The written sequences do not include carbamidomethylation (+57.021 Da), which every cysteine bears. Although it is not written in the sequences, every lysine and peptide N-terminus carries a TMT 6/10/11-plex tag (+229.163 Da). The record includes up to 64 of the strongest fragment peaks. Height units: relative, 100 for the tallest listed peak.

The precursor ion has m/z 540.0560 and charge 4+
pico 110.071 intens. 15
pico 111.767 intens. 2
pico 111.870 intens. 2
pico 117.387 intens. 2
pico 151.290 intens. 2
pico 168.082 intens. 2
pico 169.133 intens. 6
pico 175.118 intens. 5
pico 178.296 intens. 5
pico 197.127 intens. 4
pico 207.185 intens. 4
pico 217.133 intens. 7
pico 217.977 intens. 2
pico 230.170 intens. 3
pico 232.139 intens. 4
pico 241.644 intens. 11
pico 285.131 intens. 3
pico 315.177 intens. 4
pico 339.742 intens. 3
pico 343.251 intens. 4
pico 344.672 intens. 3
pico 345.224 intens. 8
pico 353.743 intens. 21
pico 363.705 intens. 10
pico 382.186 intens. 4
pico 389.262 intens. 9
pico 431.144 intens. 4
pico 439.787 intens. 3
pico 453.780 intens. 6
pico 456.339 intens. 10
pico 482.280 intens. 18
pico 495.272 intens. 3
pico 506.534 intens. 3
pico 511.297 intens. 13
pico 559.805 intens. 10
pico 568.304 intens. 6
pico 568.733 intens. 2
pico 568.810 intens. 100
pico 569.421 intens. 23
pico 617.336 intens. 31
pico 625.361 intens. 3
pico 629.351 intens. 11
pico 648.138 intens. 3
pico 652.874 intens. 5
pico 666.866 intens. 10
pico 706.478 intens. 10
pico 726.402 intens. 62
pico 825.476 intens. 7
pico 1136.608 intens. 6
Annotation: 175.118 [y1], 232.139 [y2], 345.224 [y3], 482.280 [y4], 241.644 [y4^2+], 629.351 [y5], 315.177 [y5^2+], 726.402 [y6], 363.705 [y6^2+], 825.476 [y7], 343.251 [b1], 456.339 [b2], 569.421 [b3], 706.478 [b4], 353.743 [b4^2+], 389.262 [b5^2+], 453.780 [b6^2+], 511.297 [b7^2+], 1136.608 [b8], 568.810 [b8^2+], 617.336 [b9^2+], 666.866 [b10^2+], 559.805 [b8-18^2+], 169.133 [int PV-28], 197.127 [int PV], 382.186 [int PFH], 495.272 [int PFHL], 110.071 [imm(H)], 230.170 [whole tag]
Proposed peptide: LILHAEDDPVVPFHLGR
P(correct): 0.99
Modifications: only the fixed ones; Formula: C97[13C]4H158N25[15N]O26; Calculated mass: 2156.1945 Da; Error: +0.2 ppm; Intensity explained: 87%; Cleavages seen: 16 of 16; From protein: Lysophosphatidylserine lipase ABHD12 (Abhd12, Q99LR1); Taxon: Mus musculus; Cleavage: one end was not made by the enzyme; Order not fixed by the main ion series: none

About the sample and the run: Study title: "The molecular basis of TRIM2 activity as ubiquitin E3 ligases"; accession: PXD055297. Species in the dataset: Homo sapiens and Mus musculus. Recorded for this sample: method: TMT isobaric labelling, high pH reversed-phase fractionation, nanoLC-MS/MS DDA; fraction: fraction 3. Proteins were subjected to digestion with trypsin. Fragmentation was carried out by HCD.